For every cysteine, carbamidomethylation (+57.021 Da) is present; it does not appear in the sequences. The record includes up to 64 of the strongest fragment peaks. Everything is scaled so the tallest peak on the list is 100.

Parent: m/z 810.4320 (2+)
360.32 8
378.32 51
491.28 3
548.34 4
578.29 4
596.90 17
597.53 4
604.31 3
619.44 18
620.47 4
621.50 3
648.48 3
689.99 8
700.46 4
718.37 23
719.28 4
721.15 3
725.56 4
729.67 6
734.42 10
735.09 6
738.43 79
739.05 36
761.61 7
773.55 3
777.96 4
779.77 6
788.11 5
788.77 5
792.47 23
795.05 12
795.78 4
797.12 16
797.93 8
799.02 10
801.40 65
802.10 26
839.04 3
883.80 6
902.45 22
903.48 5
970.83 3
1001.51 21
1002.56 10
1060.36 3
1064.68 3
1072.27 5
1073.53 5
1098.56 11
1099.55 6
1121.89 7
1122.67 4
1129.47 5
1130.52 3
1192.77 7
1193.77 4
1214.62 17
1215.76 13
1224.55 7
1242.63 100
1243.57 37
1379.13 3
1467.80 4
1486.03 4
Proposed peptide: GSPGEAGR[Label:13C(6)]PGEAGLPGAK[Label:13C(6)] (0.99)
Calculated monoisotopic mass: 1618.8466 Da
Mass error: +1.8 ppm
Matched intensity: 66%
Protein match: Collagen alpha-1(I) chain (Col1a1, P11087)
Organism: Mus musculus
Precursor neutral mass: 1618.849 Da
Explained peaks: b14 (1242.63); y16++ (738.43); parent-H2O++ (801.40); y4 (378.32); b14 M+1 (1243.57); b8 (718.37); y10 (902.45); b11 (1001.51); y7 (619.44); a14 (1214.62); y13++ (596.90); b17++ (734.42); b11 M+1 (1002.56); y15++ or b16-H2O++ (689.99); y4-H2O (360.32); y13 (1192.77); b14-H2O (1224.55); y10 M+1 (903.48); b13 (1129.47); y13 M+1 (1193.77); b8 M+1 (719.28); b17 (1467.80); y6 (548.34); y7 M+1 (620.47); b8-H2O (700.46); b13 M+1 (1130.52); y11 (1064.68); y5 (491.28)

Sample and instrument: Origin (species): Mus musculus. Sample details: strain: TtT/GF; material: cultured cells; silac mix: vehicle (light) and TGFβ (heavy); fraction: fraction 13. Digested with trypsin. The measurements were made on LTQ Orbitrap. Fragment tolerance: 0.5 m/z.